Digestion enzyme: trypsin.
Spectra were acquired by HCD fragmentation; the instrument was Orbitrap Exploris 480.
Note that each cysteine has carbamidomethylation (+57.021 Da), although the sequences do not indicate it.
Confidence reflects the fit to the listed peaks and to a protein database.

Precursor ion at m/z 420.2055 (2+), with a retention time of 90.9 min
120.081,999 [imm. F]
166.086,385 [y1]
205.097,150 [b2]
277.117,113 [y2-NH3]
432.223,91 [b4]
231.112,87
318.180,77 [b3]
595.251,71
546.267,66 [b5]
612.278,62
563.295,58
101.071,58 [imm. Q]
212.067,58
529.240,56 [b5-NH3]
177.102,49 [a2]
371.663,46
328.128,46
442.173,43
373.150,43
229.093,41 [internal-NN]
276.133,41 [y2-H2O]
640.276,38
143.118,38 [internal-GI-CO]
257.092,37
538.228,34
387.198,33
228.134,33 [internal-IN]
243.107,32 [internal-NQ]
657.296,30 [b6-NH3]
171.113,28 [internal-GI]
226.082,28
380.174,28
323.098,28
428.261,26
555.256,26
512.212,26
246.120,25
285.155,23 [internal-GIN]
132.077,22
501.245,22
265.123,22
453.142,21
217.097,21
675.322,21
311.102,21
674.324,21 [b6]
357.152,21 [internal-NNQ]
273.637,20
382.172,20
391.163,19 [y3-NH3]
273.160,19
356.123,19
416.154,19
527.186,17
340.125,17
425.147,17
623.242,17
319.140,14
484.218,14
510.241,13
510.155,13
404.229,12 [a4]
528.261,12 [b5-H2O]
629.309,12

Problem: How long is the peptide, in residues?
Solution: Peptide length = 7 residues.

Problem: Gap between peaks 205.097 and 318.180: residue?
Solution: The observed gap, 113.083, agrees with the residue mass of leucine or isoleucine (L/I), 113.084.

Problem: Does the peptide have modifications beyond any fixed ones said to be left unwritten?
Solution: No reportable modification.

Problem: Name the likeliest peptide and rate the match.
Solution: FGINNQF
Posterior probability: 98%
Close rivals: -

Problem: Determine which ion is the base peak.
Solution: The m/z 120.081 peak is imm. F, meaning the immonium ion of phenylalanine.